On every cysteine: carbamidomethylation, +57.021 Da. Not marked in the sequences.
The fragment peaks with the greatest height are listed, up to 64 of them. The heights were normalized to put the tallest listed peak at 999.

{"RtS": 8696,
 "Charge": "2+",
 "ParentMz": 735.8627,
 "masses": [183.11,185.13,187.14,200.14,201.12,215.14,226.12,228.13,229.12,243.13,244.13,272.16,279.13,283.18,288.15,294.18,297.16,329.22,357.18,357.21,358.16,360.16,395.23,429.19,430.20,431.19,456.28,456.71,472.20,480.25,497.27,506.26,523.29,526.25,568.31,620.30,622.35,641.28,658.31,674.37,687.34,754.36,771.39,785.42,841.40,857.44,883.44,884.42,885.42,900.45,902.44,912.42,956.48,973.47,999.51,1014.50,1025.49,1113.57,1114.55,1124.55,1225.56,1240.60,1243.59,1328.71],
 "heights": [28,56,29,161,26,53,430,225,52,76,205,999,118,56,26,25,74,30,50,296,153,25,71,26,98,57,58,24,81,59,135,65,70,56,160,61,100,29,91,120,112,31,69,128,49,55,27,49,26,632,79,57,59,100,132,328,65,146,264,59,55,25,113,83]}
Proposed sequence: [+43.0058]-ALEDVDYVQTFK (prob. 99%)
Molecular formula: C66H99N15O23 | Monoisotopic mass: 1469.7038 Da | Mass error: +4.8 ppm | Matched intensity: 32%
Annotation: 900.45 y7+; 1114.55 y9+; 228.13 b2+; 200.14 a2+; 358.16 int LED; 999.51 y8+; 785.42 y6+; 1243.59 y10+; 622.35 y5+; 472.20 b4+; 395.23 y3+; 523.29 y4+; 506.26 y4-NH3+; 1225.56 y10-H2O+; 357.18 b3+; 294.18 y2+

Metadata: This sample is of Homo sapiens origin. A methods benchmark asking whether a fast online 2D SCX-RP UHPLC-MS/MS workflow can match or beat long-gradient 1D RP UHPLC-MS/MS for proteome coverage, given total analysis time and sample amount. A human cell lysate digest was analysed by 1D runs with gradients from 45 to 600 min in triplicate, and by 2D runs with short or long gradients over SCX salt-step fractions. Conditions of this sample: run type: fraction series; material: cell lysate tryptic digest; method: 2D SCX-RP UHPLC-MS/MS, long gradients; fraction: SCX flow-through. The peptides come from proteins digested with trypsin. Fragmentation method: HCD.